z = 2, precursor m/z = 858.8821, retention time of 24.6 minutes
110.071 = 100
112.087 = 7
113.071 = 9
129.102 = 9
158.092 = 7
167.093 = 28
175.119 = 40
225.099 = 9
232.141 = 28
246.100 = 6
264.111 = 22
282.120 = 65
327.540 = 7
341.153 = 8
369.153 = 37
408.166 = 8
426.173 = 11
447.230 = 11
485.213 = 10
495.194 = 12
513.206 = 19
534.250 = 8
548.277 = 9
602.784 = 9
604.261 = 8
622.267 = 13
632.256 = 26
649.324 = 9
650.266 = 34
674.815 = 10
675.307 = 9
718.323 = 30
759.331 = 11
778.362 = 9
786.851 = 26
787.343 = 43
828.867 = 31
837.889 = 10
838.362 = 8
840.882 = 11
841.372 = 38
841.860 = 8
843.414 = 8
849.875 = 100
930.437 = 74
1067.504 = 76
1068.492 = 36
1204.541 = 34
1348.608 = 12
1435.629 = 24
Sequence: SGHSGSHHSH[+57.0215]TTSQGR (0.90)
Chemical formula: C66H101N29O26
Calculated monoisotopic mass: 1715.7473 Da
Matched intensity: 76%
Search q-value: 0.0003
Source protein: Filaggrin (FLG, P20930)
Neutral mass: 1715.750 Da
Order not fixed by the main ion series: S1-G2, S13-Q14
Fragment ions: H immonium = 110.071 | R-NH3 immonium = 112.087 | y1-NH3 = 158.092 | y1 = 175.119 | int. HS = 225.099 | y2 = 232.141 | b3-H2O = 264.111 | b3 = 282.120 | b4 = 369.153 | b5-H2O = 408.166 | b5 = 426.173 | y4 = 447.230 | a6 = 485.213 | b6-H2O = 495.194 | b6 = 513.206 | y9++ = 534.250 | y5 = 548.277 | y10++ = 602.784 | a7 = 622.267 | b7-H2O = 632.256 | y6 = 649.324 | b7 = 650.266 | y12++ = 674.815 | y13++ = 718.323 | y14++ = 786.851 | y7 = 843.414 | precursor-H2O++ = 849.875 | y8 = 930.437 | y9 = 1067.504 | y10 = 1204.541 | y12 = 1348.608 | y13 = 1435.629

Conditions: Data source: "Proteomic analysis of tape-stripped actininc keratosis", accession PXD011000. Sampled organism(s): Homo sapiens. Proteins were digested with trypsin. Instrument and fragmentation method: Q Exactive, HCD.